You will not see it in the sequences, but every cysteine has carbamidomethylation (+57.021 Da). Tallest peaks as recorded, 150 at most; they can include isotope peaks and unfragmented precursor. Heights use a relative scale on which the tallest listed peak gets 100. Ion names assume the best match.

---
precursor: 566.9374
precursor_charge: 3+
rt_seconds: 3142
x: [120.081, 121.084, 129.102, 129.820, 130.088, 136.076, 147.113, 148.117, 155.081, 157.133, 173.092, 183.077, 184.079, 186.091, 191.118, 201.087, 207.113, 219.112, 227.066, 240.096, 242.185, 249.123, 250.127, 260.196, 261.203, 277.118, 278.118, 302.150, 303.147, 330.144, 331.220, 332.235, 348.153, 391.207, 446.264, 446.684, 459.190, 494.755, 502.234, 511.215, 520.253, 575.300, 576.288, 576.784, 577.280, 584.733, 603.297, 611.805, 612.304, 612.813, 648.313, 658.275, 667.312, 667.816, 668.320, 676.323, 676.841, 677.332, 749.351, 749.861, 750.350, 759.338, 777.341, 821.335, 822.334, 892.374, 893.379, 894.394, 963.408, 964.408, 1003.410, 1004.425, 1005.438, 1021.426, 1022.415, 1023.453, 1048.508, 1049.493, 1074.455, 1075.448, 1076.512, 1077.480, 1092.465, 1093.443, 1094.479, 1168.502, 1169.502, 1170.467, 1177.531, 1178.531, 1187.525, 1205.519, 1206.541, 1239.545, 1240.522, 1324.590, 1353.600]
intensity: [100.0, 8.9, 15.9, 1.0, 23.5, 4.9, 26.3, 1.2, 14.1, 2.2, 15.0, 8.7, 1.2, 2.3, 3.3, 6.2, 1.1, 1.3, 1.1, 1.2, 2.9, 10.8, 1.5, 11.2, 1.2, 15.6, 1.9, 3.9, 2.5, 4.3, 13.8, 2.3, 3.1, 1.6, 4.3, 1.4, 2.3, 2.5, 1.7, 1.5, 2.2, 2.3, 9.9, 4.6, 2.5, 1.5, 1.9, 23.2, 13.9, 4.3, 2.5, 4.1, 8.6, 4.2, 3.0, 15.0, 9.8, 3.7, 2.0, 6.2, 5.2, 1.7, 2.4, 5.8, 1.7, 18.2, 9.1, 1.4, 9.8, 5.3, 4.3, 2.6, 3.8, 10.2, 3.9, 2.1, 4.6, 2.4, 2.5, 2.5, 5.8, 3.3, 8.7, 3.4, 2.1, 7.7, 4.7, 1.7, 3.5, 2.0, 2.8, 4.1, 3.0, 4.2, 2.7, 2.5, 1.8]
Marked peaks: 120.081 is immonium F, 147.113 is y1+, 130.088 is y1-NH3+, 611.805 is y10++, 129.102 is y1-H2O+, 277.118 is int. FE, 676.323 is y11++, 173.092 is a2+, 612.304 is y10++ isotope, 260.196 is y2+, 249.123 is int. FE-CO, 576.288 is y9++, 121.084 is immonium F isotope, 183.077 is b2-H2O+, 749.861 is y12++, 201.087 is b2+, 136.076 is immonium Y, 576.784 is y9++ isotope, 330.144 is b3-H2O+, 446.264 is y4+, 191.118 is int. AF-CO, 348.153 is b3+, 242.185 is y2-H2O+, 494.755 is y8++, 459.190 is b4-H2O+, 575.300 is y5+, 520.253 is int. EAYR, 603.297 is y10-NH3++, 391.207 is int. AYR, 250.127 is int. FE-CO isotope, 511.215 is int. FEAY, 219.112 is int. AF, 148.117 is y1+ isotope, 184.079 is b2-H2O+ isotope, 261.203 is y2+ isotope
Call: EAFEAYREQEDALK
P(correct): 0.99
Modifications: none | Molecular formula: C74H111N19O27 | Theoretical neutral mass: 1697.7897 Da | Source protein: Alanine--tRNA ligase (alaS, Q04JW5) | Organism: Streptococcus pneumoniae | Neutral mass: 1697.790 Da

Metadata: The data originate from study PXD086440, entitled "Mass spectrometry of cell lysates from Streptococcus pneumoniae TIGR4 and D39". Species listed for the study: Streptococcus pneumoniae TIGR4 and Streptococcus pneumoniae D39. Filtered lysates separated on Superdex 75 SEC; fractions 4-5 concentrated (10 kDa cutoff), run on 12% SDS-PAGE, Coomassie-stained bands excised and trypsin-digested; LC-MS/MS on Q Exactive HF. Sample conditions: strain: TIGR4; genotype: wild type; material: cell lysate; extract: size-exclusion fractions 4-5, >10 kDa, SDS-PAGE band. Digestion: trypsin. Mass spectrometer used: Q Exactive HF.